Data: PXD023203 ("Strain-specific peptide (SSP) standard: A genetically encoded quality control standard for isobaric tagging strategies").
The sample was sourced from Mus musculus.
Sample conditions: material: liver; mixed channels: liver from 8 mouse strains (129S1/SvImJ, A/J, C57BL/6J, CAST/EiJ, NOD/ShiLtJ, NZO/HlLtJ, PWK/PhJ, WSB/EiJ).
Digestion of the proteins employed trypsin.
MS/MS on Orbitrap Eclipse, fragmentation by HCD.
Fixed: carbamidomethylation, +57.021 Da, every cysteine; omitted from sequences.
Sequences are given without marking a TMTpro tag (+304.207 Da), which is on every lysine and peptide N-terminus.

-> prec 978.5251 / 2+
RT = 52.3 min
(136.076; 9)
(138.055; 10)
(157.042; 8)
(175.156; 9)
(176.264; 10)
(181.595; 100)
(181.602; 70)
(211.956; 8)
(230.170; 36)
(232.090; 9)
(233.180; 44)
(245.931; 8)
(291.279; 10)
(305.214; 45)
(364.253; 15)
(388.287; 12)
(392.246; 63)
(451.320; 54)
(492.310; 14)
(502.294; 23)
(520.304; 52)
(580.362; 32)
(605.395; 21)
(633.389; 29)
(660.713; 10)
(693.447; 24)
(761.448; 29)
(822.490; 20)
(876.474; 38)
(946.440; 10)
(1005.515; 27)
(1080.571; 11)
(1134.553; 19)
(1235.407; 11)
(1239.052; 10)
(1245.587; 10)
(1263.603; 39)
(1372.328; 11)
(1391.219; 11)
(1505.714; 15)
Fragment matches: 305.21 cleaved tag; 364.25 a1+; 392.25 b1+; 451.32 y1+; 492.31 a2+; 502.29 b2-H2O+; 520.30 b2+; 580.36 y2+; 605.40 a3+; 633.39 b3+; 693.45 y3+; 761.45 b4+; 822.49 y4+; 876.47 b5+; 1005.52 b6+; 1080.57 y6+; 1134.55 b7+; 1245.59 b8-H2O+; 1263.60 b8+
Top hit: SQLQDEEELEK (0.99)
PTMs: only the fixed ones
Chemical formula: C71[13C]14H140N16[15N]4O31
Mass error: +0.6 ppm
Explained intensity: 57%
Bonds covered: 10 of 10
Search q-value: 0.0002
Protein match: Cytochrome P450 4A12B (Cyp4a12b, A2A974)
Protein positions: 270-280
Protein's organism: Mus musculus
Order not shown by the fragments: none